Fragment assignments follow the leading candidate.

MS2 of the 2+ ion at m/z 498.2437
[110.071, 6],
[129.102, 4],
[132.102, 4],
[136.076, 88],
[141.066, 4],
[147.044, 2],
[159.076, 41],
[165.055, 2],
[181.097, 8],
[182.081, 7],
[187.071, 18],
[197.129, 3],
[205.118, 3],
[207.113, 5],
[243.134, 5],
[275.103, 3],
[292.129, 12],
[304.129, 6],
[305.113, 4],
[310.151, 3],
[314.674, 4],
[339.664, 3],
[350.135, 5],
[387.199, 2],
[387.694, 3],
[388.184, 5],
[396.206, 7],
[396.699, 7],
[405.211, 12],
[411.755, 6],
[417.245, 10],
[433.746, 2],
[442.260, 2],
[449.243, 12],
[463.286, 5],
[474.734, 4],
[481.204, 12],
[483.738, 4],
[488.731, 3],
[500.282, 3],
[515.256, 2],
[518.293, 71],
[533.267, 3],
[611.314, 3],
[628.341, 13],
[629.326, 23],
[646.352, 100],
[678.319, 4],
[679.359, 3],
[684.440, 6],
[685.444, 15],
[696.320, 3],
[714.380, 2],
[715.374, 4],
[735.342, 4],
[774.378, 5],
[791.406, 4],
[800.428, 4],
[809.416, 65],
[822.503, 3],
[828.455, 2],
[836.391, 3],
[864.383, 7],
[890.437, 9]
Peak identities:
132.102 y1
417.245 y3
518.293 y4
646.352 y5
809.416 y6
405.211 y6++
187.071 b2
350.135 b3
735.342 b6
864.383 b7
243.134 y2-H2O
500.282 y4-H2O
628.341 y5-H2O
629.326 y5-NH3
314.674 y5-H2O++
791.406 y6-H2O
396.206 y6-H2O++
396.699 y6-NH3++
159.076 a2
836.391 a7
292.129 int. YQ
387.199 int. TRE
515.256 int. QTRE
136.076 immonium Y
Proposed sequence: DAYQTREI (99%)
Modifications: none; Theoretical neutral mass: 994.4720 Da; Precursor error: +0.9 ppm; Matched intensity: 73%; Backbone bonds with an ion: 6 of 7; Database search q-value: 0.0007; Organism: Homo sapiens; Neutral mass: 994.473 Da

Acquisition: In terms of species, the sample is from Homo sapiens. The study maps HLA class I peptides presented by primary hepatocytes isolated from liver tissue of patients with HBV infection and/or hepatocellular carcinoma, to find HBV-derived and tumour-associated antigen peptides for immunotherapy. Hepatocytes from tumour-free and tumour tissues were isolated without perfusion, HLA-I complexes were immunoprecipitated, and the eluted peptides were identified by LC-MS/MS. Proteolytic digestion was not part of the sample preparation. The instrument in this experiment was Orbitrap Fusion Lumos; ions were fragmented by HCD.